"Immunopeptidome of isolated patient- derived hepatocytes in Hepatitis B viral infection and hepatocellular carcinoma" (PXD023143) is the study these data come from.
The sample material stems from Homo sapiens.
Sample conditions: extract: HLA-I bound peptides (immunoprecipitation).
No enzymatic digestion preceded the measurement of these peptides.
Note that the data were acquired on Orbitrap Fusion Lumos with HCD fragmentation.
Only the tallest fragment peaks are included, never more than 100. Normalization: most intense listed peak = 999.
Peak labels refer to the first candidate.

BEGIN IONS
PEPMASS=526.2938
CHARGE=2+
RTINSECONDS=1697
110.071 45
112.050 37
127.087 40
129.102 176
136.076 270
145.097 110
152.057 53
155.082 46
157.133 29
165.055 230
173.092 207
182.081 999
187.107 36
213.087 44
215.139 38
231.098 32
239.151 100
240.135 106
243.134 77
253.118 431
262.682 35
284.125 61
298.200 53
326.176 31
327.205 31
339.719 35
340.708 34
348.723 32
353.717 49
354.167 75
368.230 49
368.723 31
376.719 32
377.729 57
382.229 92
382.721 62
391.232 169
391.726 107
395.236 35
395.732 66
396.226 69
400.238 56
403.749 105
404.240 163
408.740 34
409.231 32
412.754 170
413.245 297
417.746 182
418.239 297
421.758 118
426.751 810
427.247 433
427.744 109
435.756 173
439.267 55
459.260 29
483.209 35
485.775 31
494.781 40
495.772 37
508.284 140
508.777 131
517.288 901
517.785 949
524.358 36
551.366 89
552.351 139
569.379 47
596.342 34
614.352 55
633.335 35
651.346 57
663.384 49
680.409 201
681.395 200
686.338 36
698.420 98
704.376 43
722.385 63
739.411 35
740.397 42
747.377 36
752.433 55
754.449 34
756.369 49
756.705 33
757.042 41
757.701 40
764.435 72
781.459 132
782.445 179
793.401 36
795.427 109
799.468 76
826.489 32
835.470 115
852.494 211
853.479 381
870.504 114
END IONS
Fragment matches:
y1 +Y: 182.081
y2 +A: 253.118
y3 +T: 354.167
y4 +E: 483.209
y7 +KAI: 795.427
b5: 569.379
b6 +E: 698.420
b7 +T: 799.468
b7(2+): 400.238
b8 +A: 870.504
b8(2+): 435.756
b2-H2O: 239.151
b2-NH3: 240.135
b3-NH3: 368.230
b4-NH3: 439.267
b5-H2O: 551.366
b5-NH3: 552.351
b6-H2O: 680.409
b6-NH3: 681.395
b6-H2O(2+): 340.708
b7-H2O: 781.459
b7-NH3: 782.445
b7-H2O(2+): 391.232
b7-NH3(2+): 391.726
b8-H2O: 852.494
b8-NH3: 853.479
b8-H2O(2+): 426.751
b8-NH3(2+): 427.247
precursor-H2O(2+): 517.288
precursor-NH3(2+): 517.785
internal-TA-CO: 145.097
internal-TA-H2O: 155.082
internal-TA: 173.092
internal-ET-H2O: 213.087
internal-IE-CO: 215.139
internal-ET: 231.098
internal-IE: 243.134
Imm-Y: 136.076
Top candidate: QKKAIETAY
P(correct): 99%
PTMs: none | Theoretical neutral mass: 1050.5710 Da | Precursor error: +2.0 ppm | Share of listed intensity explained: 66% | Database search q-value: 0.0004 | Source protein: Probable helicase senataxin (SETX, Q7Z333) | Position in protein: 1938-1946 | Organism: Homo sapiens | Residues whose order the peaks leave open: Q1-K2, K3-I5